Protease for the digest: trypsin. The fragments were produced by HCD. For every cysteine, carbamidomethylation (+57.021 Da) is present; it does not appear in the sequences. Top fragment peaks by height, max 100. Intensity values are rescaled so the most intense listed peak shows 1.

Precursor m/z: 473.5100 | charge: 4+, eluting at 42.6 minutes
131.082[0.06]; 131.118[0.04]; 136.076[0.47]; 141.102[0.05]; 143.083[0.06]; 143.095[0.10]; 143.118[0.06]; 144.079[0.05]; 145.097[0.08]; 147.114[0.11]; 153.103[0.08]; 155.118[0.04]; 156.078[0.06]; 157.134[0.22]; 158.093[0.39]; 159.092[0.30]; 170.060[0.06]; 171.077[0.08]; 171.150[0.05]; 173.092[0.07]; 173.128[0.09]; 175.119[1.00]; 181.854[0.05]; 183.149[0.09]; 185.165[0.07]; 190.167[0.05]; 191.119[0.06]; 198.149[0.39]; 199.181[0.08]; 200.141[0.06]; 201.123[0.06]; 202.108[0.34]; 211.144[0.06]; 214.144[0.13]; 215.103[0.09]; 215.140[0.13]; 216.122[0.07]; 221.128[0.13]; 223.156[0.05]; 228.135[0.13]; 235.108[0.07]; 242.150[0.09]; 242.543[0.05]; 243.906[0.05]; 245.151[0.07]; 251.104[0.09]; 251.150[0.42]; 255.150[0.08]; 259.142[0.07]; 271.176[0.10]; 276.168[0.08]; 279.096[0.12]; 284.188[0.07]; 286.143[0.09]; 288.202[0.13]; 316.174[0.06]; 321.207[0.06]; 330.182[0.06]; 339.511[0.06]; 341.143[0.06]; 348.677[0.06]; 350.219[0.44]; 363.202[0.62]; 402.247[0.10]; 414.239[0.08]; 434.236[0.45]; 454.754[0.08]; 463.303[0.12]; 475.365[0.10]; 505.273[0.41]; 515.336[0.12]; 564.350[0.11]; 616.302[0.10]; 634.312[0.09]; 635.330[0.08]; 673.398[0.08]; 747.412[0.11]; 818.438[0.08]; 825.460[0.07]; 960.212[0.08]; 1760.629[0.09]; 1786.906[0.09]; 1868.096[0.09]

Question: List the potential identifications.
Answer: VIHLTFNTFALEAASTR (high, 99%)

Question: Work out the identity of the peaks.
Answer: y1 at 175.119 | y2 at 276.168 | y3 at 363.202 | y4 at 434.236 | y5 at 505.273 | y6 at 634.312 | y8 at 818.438 | b3 at 350.219 | b4 at 463.303 | b5 at 564.350 | b7 at 825.460 | y1-NH3 at 158.093 | y2-NH3 at 259.142 | y6-H2O at 616.302 | b8-H2O++ at 454.754 | a2 at 185.165